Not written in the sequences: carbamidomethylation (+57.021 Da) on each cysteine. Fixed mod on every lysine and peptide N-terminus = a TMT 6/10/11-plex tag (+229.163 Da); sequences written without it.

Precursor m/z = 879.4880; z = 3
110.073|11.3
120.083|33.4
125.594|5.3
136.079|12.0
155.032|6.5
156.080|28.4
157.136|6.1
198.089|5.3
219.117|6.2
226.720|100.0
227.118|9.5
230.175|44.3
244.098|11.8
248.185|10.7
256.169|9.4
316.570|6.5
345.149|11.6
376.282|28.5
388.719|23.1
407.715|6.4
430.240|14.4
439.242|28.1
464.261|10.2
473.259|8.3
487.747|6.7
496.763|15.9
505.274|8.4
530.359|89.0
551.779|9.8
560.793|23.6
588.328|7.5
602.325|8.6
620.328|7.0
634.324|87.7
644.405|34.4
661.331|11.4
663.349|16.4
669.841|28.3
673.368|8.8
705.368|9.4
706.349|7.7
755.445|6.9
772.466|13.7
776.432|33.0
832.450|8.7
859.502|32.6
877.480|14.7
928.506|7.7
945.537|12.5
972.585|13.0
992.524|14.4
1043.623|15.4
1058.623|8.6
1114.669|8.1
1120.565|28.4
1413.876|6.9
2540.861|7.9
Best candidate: M[Oxidation]ATNLTDQFAALAALSQNPGK [0.99]
Modified residues: oxidation on M1
Molecular formula: C109[13C]8H192N28[15N]2O36S
Matched intensity: 43%
Bond coverage: 12 of 20
Order not shown by the fragments: M1-N4, D7-Q8, F9-L12, P19-G20
Fragment matches: y1 = 376.28 | y3 = 530.36 | y4 = 644.41 | y5 = 772.47 | y6 = 859.50 | y7 = 972.59 | y8 = 1043.62 | y9 = 1114.67 | b4 = 663.35 | b5 = 776.43 | b6 = 877.48 | b8 = 1120.57 | y5-NH3 = 755.45 | b7-CH4SO = 928.51 | internal-AAL = 256.17 | internal-TDQ = 345.15 | internal-TNLT = 430.24 | F immonium = 120.08 | intact tag = 230.18

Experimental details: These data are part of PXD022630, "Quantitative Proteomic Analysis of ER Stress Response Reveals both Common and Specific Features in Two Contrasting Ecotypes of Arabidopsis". The analysed material came from Arabidopsis thaliana. Conditions of this sample: material: whole seedlings. Digested with trypsin. Peptides were fragmented with HCD and the spectra were recorded on Q Exactive.